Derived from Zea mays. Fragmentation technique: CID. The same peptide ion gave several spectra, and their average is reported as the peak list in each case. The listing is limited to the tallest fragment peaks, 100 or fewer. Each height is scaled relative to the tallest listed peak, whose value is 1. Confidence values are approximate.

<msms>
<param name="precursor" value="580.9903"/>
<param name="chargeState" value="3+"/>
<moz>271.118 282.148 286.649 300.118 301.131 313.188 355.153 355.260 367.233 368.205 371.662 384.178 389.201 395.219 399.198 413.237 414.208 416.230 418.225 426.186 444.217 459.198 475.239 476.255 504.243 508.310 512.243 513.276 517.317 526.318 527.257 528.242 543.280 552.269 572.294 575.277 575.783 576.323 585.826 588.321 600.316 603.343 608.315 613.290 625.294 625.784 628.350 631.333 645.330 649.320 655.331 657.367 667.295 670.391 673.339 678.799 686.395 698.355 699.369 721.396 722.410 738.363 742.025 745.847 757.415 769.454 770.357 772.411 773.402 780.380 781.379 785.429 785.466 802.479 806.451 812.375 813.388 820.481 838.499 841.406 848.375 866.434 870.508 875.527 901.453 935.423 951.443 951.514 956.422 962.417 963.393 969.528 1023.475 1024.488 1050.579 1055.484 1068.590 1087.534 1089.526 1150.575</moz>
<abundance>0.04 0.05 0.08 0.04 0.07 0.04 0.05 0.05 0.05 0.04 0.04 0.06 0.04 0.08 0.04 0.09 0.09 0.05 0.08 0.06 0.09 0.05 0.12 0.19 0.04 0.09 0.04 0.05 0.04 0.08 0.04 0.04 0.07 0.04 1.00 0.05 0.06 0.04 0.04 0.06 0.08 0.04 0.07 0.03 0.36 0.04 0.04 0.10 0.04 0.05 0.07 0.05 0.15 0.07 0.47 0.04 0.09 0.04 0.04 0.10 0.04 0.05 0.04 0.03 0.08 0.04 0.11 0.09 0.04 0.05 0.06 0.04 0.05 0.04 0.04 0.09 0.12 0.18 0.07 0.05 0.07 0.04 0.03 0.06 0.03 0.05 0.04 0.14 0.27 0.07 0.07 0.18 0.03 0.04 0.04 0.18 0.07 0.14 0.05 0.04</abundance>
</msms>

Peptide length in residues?
A total of 17 residues.

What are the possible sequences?
EGILLKPSMVTPGAEAK (99%)

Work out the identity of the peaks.
y6+ at 572.29, y7+ at 673.34, b9-H2O++ at 476.26, b8-H2O+ at 820.48, b9+ at 969.53, y11+ at 1087.53, b9-H2O+ at 951.51, y5+ at 475.24, y14++ at 721.40, b4+ at 413.24, internal KPSM at 444.22, b5-H2O+ at 508.31, y8+ at 772.41, b4-H2O+ at 395.22, y4+ at 418.23, b5+ at 526.32, y6++ at 286.65, b8+ at 838.50, y12++ at 608.32, y7-H2O+ at 655.33, b10+ at 1068.59, internal PGAEA at 426.19, internal PGAE at 355.15, b3-H2O+ at 282.15, b7-H2O++ at 367.23, internal LLK at 355.26, y8+ M+1 at 773.40, internal KPS at 313.19, b10-H2O+ at 1050.58, b11-H2O++ at 576.32, y16++ at 806.45, internal PSMVTP at 613.29

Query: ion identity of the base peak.
mz=572.294; ion=y6+; description=the last 6 residues (PGAEAK), charge 1+

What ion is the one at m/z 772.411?
The ion observed at m/z 772.411 is y8+. It represents the last 8 residues (VTPGAEAK), charge 1+.

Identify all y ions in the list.
y4, y5, y6, y7, y8, y11, y12, y14 and y16.

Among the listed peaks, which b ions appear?
b4, b5, b8, b9 and b10.